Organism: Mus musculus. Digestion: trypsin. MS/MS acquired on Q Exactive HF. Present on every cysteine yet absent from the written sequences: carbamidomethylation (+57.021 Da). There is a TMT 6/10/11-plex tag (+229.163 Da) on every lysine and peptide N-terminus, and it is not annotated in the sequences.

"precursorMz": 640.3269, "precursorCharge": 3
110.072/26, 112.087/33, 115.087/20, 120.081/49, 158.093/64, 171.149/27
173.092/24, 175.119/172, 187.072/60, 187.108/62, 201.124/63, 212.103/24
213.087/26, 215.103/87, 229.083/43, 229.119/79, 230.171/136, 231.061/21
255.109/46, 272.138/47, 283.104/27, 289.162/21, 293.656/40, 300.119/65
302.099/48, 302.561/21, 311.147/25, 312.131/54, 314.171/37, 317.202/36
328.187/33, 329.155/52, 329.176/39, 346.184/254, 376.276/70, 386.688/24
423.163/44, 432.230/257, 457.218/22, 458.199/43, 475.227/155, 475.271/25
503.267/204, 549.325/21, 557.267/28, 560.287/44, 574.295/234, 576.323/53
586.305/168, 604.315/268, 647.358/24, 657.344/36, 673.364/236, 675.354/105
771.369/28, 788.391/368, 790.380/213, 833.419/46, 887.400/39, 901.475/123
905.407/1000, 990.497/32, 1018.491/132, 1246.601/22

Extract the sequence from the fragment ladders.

The precursor m/z of 640.3269 at charge 3+ translates to a neutral mass of 1917.959 Da.

The y series is read from the C-terminus and starts from water plus a proton (19.018):
y1 175.119: +156.101 = R
y2 289.162: +114.043 = N
y3 346.184: +57.022 = G
y4 475.227: +129.043 = E
y5 574.295: +99.068 = V
y6 673.364: +99.069 = V
y7 788.391: +115.027 = D
y8 901.475: +113.084 = L/I
From the last y ion to the whole peptide (MH+): 1017.49 = a stretch of undetermined residues

Reading from the N-terminal end, the b series starts at a proton (1.007):
b1 317.202: +316.195 = S with the terminal +229.16
b2 432.230: +115.028 = D
b3 503.267: +71.037 = A
b4 604.315: +101.048 = T
b5 675.354: +71.039 = A
b6 790.380: +115.026 = D
b7 905.407: +115.027 = D
b8 1018.491: +113.084 = L/I
b10 1246.601: +228.110 = possibly D + L/I, or E + V, or M + P

Peptide match SDATADDLIDVVEGNR; calc. mass 1917.948 Da. These steps cannot tell L from I.

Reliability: firm, 99%
Assigned peaks:
112.087 immonium R-NH3
158.093 y1-NH3
173.092 internal-AT
175.119 y1
187.072 internal-DA
187.108 internal-DV-CO
201.124 internal-DL-CO
215.103 internal-DV
229.119 internal-DL
230.171 intact tag
231.061 internal-DD
272.138 y2-NH3
289.162 y2
302.099 internal-ADD
314.171 internal-DVV
317.202 b1
328.187 internal-IDV
329.155 y3-NH3
346.184 y3
432.230 b2
457.218 y4-H2O
458.199 y4-NH3
475.227 y4
475.271 a3
503.267 b3
557.267 y5-NH3
574.295 y5
576.323 a4
586.305 b4-H2O
604.315 b4
647.358 a5
657.344 b5-H2O
673.364 y6
675.354 b5
771.369 y7-NH3
788.391 y7
790.380 b6
887.400 b7-H2O
901.475 y8
905.407 b7
990.497 a8
1018.491 b8
1246.601 b10